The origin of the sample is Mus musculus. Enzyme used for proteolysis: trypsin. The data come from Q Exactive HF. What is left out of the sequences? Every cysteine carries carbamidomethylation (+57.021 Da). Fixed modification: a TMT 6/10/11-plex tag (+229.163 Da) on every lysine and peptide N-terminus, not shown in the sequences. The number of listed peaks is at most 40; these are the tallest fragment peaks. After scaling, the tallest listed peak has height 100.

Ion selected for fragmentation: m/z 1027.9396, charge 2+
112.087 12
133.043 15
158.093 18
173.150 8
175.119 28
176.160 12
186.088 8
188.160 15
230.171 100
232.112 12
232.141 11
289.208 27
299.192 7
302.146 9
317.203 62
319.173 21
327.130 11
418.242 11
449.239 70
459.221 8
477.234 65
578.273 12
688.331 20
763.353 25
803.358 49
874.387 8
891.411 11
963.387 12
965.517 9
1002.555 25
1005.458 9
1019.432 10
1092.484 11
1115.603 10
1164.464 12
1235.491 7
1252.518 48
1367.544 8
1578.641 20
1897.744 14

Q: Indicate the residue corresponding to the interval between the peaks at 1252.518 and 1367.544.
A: Observed difference: 115.026. Matching residue: aspartate (D). Residue mass: 115.027.

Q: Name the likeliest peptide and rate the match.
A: SCPNDCSNQGQCVSGR
Estimated probability: 99%

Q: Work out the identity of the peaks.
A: Imm-R-NH3 (112.087), Imm-C(cam) (133.043), y1-NH3 (158.093), y1 (175.119), internal-QG (186.088), cleaved tag (230.171), y2 (232.141), a1 (289.208), y3-NH3 (302.146), b1 (317.203), y3 (319.173), internal-PND (327.130), y4 (418.242), a2 (449.239), b2-H2O (459.221), b2 (477.234), y5 (578.273), b4 (688.331), y7 (763.353), b5 (803.358), y8-NH3 (874.387), y8 (891.411), b6 (963.387), y9 (1005.458), p-NH3^2 (1019.432), y10 (1092.484), b8 (1164.464), y11-NH3 (1235.491), y11 (1252.518), y12 (1367.544), y14 (1578.641)

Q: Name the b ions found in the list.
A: b1, b2, b4, b5, b6 and b8.